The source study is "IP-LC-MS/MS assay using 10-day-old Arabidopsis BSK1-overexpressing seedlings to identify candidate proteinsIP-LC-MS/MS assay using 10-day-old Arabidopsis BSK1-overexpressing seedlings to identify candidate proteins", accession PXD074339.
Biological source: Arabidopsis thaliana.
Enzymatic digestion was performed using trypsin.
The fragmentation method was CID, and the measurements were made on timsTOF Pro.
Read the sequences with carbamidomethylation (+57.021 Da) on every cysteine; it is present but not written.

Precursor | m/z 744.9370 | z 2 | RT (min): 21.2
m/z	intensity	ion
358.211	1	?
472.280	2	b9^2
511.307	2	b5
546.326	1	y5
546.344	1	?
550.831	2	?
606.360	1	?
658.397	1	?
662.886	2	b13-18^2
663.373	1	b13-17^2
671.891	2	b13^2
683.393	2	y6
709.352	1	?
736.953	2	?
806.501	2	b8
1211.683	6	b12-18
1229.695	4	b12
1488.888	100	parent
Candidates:
1. SGPLRPVVHGQTLK (confidence 90%)
Matched intensity: 93%
Backbone bonds with an ion: 5 of 13
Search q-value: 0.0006
Termini: one end was not made by the enzyme
Order not fixed by the main ion series: S1-R5, P6-V8, G10-T12